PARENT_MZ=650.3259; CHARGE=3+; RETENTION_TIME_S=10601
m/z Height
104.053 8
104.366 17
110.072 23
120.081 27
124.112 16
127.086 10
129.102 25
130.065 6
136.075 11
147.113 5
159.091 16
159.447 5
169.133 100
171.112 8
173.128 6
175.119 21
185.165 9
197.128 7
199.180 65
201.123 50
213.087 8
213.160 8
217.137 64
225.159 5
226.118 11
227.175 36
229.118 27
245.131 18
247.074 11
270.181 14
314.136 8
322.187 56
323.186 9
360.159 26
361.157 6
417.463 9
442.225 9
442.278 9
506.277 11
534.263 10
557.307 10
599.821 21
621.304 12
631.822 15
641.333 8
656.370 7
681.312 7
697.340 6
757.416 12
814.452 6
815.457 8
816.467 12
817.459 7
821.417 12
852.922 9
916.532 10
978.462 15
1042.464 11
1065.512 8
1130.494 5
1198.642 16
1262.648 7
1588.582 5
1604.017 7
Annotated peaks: [(175.12, "y1 +R"), (506.28, "y4 +ALM(ox)"), (621.30, "y5 +D"), (821.42, "y7 +TV"), (1262.65, "y11"), (631.82, "y11++"), (852.92, "y15++"), (245.13, "b2 +LM"), (360.16, "b3 +D"), (442.28, "y4-CH4SO"), (557.31, "y5-CH4SO"), (656.37, "y6-CH4SO"), (757.42, "y7-CH4SO"), (1198.64, "y11-CH4SO"), (599.82, "y11-CH4SO++"), (217.14, "a2"), (104.05, "imm. M")]
Likeliest peptide: LMDIVDPTDKTVDALM(ox)R (0.90)
Modifications: oxidation on M16; Formula: C82H141N21O29S2; Theoretical neutral mass: 1947.9645 Da; Matched intensity: 27%; Species: Bordetella bronchiseptica

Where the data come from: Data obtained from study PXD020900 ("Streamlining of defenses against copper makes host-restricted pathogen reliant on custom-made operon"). Species sampled: Bordetella bronchiseptica. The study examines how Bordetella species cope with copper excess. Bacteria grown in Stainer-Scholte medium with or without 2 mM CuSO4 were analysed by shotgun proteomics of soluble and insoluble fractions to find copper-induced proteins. Conditions of this sample: material: cells; medium: Stainer-Scholte medium. The protease here was trypsin. The data come from Q Exactive.